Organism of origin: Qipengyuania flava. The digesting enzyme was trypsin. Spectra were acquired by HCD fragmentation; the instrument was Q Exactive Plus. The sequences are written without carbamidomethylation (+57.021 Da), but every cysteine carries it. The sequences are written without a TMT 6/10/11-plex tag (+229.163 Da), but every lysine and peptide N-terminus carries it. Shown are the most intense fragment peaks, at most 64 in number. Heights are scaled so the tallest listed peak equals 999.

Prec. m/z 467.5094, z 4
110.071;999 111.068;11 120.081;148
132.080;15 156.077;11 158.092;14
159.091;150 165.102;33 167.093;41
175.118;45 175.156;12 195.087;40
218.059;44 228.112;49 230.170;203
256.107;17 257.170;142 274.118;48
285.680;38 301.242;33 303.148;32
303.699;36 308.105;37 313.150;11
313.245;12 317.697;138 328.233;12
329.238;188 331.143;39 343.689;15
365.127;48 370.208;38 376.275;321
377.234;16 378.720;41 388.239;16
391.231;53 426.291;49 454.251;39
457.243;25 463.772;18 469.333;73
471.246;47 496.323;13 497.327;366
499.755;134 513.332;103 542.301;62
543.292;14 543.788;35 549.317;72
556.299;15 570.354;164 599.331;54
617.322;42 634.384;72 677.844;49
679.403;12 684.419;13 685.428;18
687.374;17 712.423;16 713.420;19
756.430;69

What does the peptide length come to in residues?
It contains 12 residues.

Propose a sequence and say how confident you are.
VPAHFCGIWGHK
How sure: 0.99

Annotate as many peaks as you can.
110.07 → imm. H
497.33 → b3+
376.28 → y1+
230.17 → cleaved tag
329.24 → b1+
570.35 → y3+
159.09 → imm. W
120.08 → imm. F
257.17 → y2++
317.70 → b4++
499.76 → b7++
513.33 → y2+
469.33 → a3+
634.38 → b4+
756.43 → y4+
391.23 → b5++
426.29 → b2+
677.84 → b10++
365.13 → internal-FCG
471.25 → b6++
218.06 → internal-CG
617.32 → y8++
378.72 → y4++
167.09 → internal-GH-CO
195.09 → internal-GH
331.14 → internal-CGI
285.68 → y3++
370.21 → y4-NH3++
308.11 → internal-FC
543.79 → y7++
301.24 → a1+
463.77 → y6++
556.30 → b8++

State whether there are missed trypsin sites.
There are none.